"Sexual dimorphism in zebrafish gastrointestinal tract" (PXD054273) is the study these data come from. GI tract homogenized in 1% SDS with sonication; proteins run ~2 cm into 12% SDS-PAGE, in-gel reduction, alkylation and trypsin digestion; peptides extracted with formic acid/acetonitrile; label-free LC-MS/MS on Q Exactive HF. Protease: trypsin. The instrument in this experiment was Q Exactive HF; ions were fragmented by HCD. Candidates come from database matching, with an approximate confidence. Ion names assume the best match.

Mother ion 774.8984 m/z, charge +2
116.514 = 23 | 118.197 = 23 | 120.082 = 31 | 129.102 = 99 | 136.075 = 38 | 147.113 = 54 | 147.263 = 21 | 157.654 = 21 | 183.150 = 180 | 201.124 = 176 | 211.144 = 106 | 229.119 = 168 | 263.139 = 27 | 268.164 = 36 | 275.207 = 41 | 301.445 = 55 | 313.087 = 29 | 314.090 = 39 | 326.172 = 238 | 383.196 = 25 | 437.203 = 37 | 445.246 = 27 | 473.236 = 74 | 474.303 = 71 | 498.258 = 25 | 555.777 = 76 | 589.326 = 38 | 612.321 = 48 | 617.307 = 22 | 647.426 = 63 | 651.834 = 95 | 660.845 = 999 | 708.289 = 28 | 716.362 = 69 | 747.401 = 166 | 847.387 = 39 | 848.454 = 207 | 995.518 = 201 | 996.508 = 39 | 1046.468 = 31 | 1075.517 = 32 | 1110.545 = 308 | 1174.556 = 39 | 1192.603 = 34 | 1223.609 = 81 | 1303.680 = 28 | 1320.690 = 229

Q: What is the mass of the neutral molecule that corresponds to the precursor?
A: The calculation (m/z − 1.00728) × 2 returns 1547.782 Da.

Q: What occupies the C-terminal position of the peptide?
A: Lysine (K)

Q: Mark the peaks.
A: 147.11 (y1); 275.21 (y2); 474.30 (y4); 589.33 (y5); 747.40 (y7); 848.45 (y8); 995.52 (y9); 498.26 (y9 2+); 1110.55 (y10); 555.78 (y10 2+); 612.32 (y11 2+); 1320.69 (y12); 660.85 (y12 2+); 229.12 (b2); 326.17 (b3); 129.10 (y1-H2O); 651.83 (y12-H2O 2+); 716.36 (y13-H2O 2+); 201.12 (a2); 183.15 (internal-PL-CO); 211.14 (internal-PL); 120.08 (imm(F))

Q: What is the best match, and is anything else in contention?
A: VEPLDFTGTDAQKK
Estimated confidence: 99%
Other contenders: none

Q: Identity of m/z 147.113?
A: That's y1 at m/z 147.113, in other words the last residue (K), charge 1+.

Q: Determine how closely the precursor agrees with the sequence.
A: Theoretical m/z = 774.8988, thus error = -0.6 ppm.